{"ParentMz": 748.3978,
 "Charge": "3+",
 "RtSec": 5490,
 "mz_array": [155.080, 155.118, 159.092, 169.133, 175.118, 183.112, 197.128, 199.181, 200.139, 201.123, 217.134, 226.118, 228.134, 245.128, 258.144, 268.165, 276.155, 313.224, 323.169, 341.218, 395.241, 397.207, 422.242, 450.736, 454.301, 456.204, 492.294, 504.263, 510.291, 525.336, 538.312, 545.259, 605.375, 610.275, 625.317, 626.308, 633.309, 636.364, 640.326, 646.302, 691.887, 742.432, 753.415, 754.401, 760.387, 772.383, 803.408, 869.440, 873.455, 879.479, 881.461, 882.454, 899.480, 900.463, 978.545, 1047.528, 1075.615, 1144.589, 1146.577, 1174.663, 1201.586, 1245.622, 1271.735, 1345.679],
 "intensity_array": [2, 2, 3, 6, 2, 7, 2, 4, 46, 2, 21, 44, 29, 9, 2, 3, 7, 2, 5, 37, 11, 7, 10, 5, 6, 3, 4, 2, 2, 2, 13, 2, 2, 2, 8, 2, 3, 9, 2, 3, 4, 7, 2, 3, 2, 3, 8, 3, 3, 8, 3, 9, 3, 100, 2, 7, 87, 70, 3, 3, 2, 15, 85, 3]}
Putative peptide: NILIATGSEVTPFPGLEIDEK 0.99
Modifications: none; Theoretical neutral mass: 2242.1733 Da; Bond coverage: 13 of 20; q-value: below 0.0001; Source protein: Dihydrolipoyl dehydrogenase (SMACR_08297, A0A8S8ZJB7); Residues: 175-195; Observed mass: 2242.172 Da; Order not fixed by the main ion series: N1-I2, T6-E9, G15-L16, I18-D19, E20-K21
Peak annotations: 900.463 y8, 1144.589 y10, 200.139 a2, 341.218 b3, 228.134 b2, 217.134 PF-28 internal, 1245.622 y11, 245.128 PF internal, 882.454 b9-17, 803.408 y7, 625.317 PGLEID internal, 276.155 y2, 1047.528 y9, 183.112 VT-18 internal, 397.207 PGLE internal, 454.301 b4, 450.736 y8^2, 633.309 y5, 881.461 b9-18, 268.165 PGL internal, 772.383 y14-17^2, 899.480 b9, 753.415 b8-17, 258.144 y2-18, 313.224 a3, 504.263 y4, 510.291 PGLEI internal, 201.123 VT internal, 155.080 PG internal, 525.336 b5

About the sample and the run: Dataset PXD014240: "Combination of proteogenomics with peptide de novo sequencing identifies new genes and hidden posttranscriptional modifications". The sample derives from Sordaria macrospora. Recorded for this sample: strain: R19027 (wild type); genotype: wild type; genome: PRJNA391581; material: mycelium; time: 7 days; medium: BMM liquid medium; method: trypsin digestion, pH 8. The protein sample was treated with trypsin for digestion.